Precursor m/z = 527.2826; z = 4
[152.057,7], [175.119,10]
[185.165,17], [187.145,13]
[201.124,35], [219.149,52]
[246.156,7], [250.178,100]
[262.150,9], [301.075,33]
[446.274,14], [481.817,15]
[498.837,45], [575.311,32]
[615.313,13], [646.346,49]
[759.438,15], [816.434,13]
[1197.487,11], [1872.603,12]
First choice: FVDLLNRDMDKLAEALSR (prob. 90%)
Mods: none; Calculated mass: 2105.0939 Da; Precursor error: +3.5 ppm; Backbone bonds with an ion: 7 of 17; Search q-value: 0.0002; Protein: methylmalonate-semialdehyde dehydrogenase (CoA acylating) (mmsA, Q5LRC6); Position in protein: 72-89; Taxon: Ruegeria pomeroyi; Measured neutral mass: 2105.101 Da; Order taken from the database: F1-L4, L5-K11, A15-L16
Peaks accounted for:
[152.057,7] = none, [175.119,10] = y1
[185.165,17] = none, [187.145,13] = none
[201.124,35] = none, [219.149,52] = a2
[246.156,7] = none, [250.178,100] = none
[262.150,9] = y2, [301.075,33] = none
[446.274,14] = y4, [481.817,15] = none
[498.837,45] = none, [575.311,32] = y5
[615.313,13] = none, [646.346,49] = y6
[759.438,15] = y7, [816.434,13] = y14^2+
[1197.487,11] = none, [1872.603,12] = none

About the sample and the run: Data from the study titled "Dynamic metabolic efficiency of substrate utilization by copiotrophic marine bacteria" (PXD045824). The study's record names Alteromonas macleodii and Ruegeria pomeroyi DSS-3. The sample: strain: DSS-3; material: cells; medium: glucose + acetate. Proteins were subjected to digestion with trypsin. Measurements were performed with Orbitrap Fusion as the instrument.